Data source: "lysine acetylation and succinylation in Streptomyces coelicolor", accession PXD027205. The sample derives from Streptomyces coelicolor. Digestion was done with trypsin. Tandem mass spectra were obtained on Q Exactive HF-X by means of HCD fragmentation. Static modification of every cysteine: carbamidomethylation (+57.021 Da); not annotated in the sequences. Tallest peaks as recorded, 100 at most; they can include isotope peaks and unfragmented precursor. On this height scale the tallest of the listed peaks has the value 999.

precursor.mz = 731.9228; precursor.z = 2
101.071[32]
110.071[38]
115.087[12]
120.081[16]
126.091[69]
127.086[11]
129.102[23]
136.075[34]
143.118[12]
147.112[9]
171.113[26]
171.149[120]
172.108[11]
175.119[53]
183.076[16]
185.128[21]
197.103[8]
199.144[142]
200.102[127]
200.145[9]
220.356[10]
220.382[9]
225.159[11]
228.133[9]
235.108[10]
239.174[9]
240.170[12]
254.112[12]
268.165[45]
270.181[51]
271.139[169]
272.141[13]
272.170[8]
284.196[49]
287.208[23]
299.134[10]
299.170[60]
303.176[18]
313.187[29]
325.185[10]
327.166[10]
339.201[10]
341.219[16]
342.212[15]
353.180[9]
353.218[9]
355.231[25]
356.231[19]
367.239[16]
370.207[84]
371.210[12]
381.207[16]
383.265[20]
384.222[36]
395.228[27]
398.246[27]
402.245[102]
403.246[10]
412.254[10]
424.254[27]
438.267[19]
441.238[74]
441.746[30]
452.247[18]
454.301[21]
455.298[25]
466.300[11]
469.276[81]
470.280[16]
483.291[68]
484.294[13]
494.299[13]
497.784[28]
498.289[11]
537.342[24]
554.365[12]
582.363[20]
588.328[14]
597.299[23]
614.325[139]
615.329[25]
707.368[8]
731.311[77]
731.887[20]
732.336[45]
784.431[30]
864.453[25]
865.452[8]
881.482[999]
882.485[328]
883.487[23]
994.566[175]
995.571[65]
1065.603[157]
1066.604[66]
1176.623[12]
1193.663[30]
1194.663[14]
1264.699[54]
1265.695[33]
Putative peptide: VVAQALPK[+42.0106]PDVQR - 99%
PTMs: acetylation on K8
Error: +0.5 ppm
Backbone bonds with an ion: 10 of 12
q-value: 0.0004
Source protein: Radical SAM protein (SCO6148, Q9ZBU0)
Residues: 262-274
Taxon: Streptomyces coelicolor
Peaks accounted for: 175.12 is y1, 303.18 is y2, 402.25 is y3, 614.33 is y5, 784.43 is y6, 881.48 is y7, 994.57 is y8, 497.78 is y8++, 1065.60 is y9, 1193.66 is y10, 1264.70 is y11, 199.14 is b2, 270.18 is b3, 469.28 is b5, 582.36 is b6, 597.30 is y5-NH3, 864.45 is y7-NH3, 588.33 is y10-H2O++, 452.25 is b5-NH3, 171.15 is a2, 554.37 is a6, 171.11 is internal-VA, 172.11 is internal-AQ-CO, 185.13 is internal-AL, 200.10 is internal-AQ, 228.13 is internal-VQ, 240.17 is internal-PK[+42.0106]-CO, 268.17 is internal-PK[+42.0106], 271.14 is internal-AQA, 299.17 is internal-VAQ, 313.19 is internal-QAL, 370.21 is internal-VAQA, 384.22 is internal-AQAL, 707.37 is internal-PK[+42.0106]PDVQ, 101.07 is immonium Q, 126.09 is immonium K(ac)-NH3, 143.12 is immonium K(ac), 200.15 is b2 isotope, 272.14 is internal-AQA isotope, 371.21 is internal-VAQA isotope, 403.25 is y3 isotope, 470.28 is b5 isotope, 498.29 is y8++ isotope, 615.33 is y5 isotope, 865.45 is y7-NH3 isotope, 882.49 is y7 isotope, 883.49 is y7 2nd isotope, 995.57 is y8 isotope, 1066.60 is y9 isotope, 1194.66 is y10 isotope, 1265.70 is y11 isotope